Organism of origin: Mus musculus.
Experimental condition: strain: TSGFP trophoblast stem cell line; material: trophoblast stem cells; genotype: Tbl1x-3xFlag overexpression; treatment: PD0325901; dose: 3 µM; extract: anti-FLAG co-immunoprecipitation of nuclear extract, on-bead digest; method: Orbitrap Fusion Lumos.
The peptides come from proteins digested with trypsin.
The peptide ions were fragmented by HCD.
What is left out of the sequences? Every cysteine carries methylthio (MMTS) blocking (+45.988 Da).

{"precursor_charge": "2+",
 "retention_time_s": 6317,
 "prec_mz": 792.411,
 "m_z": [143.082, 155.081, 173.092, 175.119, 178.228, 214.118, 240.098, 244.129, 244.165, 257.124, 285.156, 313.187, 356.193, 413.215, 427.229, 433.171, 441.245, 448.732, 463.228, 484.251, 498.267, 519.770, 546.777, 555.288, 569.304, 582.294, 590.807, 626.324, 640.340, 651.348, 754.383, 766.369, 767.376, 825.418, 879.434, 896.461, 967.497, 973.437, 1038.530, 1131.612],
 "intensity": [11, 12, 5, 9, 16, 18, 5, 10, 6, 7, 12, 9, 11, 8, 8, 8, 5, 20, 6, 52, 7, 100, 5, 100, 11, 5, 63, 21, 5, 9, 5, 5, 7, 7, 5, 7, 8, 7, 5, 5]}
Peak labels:
313.187: b(3)+ +LAQ
441.245: b(4)+ +Q
569.304: b(5)+ +Q
640.340: b(6)+ +A
754.383: b(7)+ +N
825.418: b(8)+ +A
896.461: b(9)+ +A
967.497: b(10)+ +A
1038.530: b(11)+ +A
173.092: y(2)-H2O+
244.129: y(3)-H2O+
879.434: b(9)-NH3+
Suggested sequence: LAQQQANAAAAAAAAAAT, 90%
PTMs: none
Share of listed intensity explained: 13%
Backbone bonds with an ion: 9 of 17
Organism: Mus musculus
Observed mass: 1582.807 Da